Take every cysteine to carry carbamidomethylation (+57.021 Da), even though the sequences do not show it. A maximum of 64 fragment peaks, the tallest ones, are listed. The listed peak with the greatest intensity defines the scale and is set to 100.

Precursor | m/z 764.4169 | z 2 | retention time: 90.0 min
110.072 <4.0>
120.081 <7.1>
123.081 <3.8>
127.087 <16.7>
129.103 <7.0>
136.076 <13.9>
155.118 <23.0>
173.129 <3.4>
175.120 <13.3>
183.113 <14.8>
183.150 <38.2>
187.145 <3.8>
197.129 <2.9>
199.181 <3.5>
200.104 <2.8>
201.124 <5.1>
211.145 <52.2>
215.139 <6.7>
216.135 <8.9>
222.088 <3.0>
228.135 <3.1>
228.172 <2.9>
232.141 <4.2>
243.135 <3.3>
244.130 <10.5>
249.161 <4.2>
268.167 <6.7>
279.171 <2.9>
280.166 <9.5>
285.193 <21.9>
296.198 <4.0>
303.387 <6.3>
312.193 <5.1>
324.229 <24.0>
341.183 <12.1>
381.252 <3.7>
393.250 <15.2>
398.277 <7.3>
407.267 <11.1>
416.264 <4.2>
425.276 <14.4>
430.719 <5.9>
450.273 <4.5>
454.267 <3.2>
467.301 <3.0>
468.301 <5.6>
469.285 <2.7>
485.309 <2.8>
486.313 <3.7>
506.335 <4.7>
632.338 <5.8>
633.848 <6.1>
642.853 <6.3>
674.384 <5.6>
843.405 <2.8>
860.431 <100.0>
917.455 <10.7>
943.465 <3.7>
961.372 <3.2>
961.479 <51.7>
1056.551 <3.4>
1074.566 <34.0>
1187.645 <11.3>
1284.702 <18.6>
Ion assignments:
* 860.431 = y8
* 211.145 = int(LP)
* 961.479 = y9
* 183.150 = int(LP-CO)
* 1074.566 = y10
* 324.229 = int(LPL)
* 1284.702 = y12
* 425.276 = int(PLLT)
* 175.120 = y1
* 341.183 = b3
* 1187.645 = y11
* 244.130 = b2
* 216.135 = a2
* 215.139 = int(LT)
* 642.853 = y12(2+)
* 633.848 = y12-H2O(2+)
* 430.719 = y8(2+)
* 632.338 = y6
* 312.193 = int(LTP)
* 232.141 = y2
* 416.264 = y4
* 187.145 = int(LT-CO)
* 943.465 = y9-H2O
* 1056.551 = y10-H2O
* 243.135 = int(EI)
* 454.267 = b4
* 197.129 = int(LT-H2O)
* 843.405 = y8-NH3
Best hit: [+43.0058]-SLPLLTPMSEIAGR
Confidence in the match: 85%
PTMs: carbamylation on the N-terminus | Error: +4.3 ppm | Cleavages seen: 9 of 13 | Measured neutral mass: 1526.819 Da | Residues whose order the peaks leave open: S1-L2, P7-M8, S9-E10, I11-A12

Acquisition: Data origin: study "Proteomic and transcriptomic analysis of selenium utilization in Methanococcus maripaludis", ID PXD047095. The sample was sourced from Methanococcus maripaludis. The study asks which genes and proteins of the methanogenic archaeon Methanococcus maripaludis respond to selenium supply. Five replicate cultures grown with selenite (culture 0) were serially passaged eight times in selenium-free medium (cultures 1 to 8), and the proteome and transcriptome of selenium-adequate and selenium-depleted cells were compared. Selenium sources and putative transporter mutants were further tested with a reporter strain. The sample: strain: JJ (DSM 2067); genome: CP026606; material: cells; medium: McSe medium. Proteolysis was carried out with trypsin. Note that the data were acquired on Q Exactive with HCD fragmentation.